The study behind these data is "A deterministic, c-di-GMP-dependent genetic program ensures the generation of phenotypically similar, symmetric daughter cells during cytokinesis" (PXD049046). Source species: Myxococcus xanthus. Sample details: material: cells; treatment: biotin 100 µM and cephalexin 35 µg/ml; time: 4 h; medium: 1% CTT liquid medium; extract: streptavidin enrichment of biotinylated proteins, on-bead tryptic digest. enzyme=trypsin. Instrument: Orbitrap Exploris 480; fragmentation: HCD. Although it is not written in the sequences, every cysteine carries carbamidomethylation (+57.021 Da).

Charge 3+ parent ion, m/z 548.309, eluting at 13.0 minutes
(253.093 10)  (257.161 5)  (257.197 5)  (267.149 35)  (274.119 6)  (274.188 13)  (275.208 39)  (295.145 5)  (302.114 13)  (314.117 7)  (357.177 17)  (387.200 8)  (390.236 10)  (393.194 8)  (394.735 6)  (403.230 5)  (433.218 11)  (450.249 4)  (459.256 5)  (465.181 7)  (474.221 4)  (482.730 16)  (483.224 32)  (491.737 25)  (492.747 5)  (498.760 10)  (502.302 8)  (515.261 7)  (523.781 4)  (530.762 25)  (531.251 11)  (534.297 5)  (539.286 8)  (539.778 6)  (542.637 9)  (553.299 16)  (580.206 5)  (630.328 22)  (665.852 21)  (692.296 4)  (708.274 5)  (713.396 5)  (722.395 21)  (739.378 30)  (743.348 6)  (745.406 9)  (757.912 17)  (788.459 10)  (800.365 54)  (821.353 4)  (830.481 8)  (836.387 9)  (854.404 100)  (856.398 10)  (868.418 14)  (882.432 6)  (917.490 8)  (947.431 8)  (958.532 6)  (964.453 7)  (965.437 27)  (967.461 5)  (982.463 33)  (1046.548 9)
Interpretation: KALAGGVEEGTKVEVR [0.99]
Modified residues: none; Formula: C70H123N21O24; Cleavages seen: 10 of 15; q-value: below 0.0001; From protein: Asparagine--tRNA ligase (asnS, Q1DA04); Precursor neutral mass: 1641.905 Da
Labelled peaks:
257.161 → y2-NH3
274.188 → y2
394.735 → y7²⁺
403.230 → y3
450.249 → y8-H2O²⁺
459.256 → y8²⁺
502.302 → y4
515.261 → y9-NH3²⁺
523.781 → y9²⁺
542.637 → parent-NH3³⁺
630.328 → y12²⁺
665.852 → y13²⁺
722.395 → y14²⁺
757.912 → y15²⁺
788.459 → y7
1046.548 → y9